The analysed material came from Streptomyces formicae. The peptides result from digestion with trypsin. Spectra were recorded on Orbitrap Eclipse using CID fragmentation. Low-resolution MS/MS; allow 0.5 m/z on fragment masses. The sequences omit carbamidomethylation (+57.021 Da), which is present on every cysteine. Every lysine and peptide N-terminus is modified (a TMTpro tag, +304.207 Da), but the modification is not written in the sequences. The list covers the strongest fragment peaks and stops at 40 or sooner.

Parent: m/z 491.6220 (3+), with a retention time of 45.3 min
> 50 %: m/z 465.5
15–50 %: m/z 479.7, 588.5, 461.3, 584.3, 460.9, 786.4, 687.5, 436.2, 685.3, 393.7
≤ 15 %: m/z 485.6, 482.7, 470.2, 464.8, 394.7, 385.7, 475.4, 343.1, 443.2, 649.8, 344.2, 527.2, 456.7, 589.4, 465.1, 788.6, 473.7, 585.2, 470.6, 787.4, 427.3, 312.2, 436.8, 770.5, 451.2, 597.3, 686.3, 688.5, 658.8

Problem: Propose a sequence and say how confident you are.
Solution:
  AVIVTTGSQHR, confident

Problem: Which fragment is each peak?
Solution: b3 at 588.5 | y5 at 584.3 | y7 at 786.4 | b4 at 687.5 | b6-18^2 at 436.2 | y6 at 685.3 | y7^2 at 393.7 | parent-18^3 at 485.6 | b7-18^2 at 464.8 | b2 at 475.4 | y6^2 at 343.1 | y8^2 at 443.2 | b10^2 at 649.8 | y4 at 527.2 | b3 13C at 589.4 | b5 at 788.6 | y5 13C at 585.2 | y7 13C at 787.4 | y2 at 312.2 | b5-18 at 770.5 | y6 13C at 686.3 | b4 13C at 688.5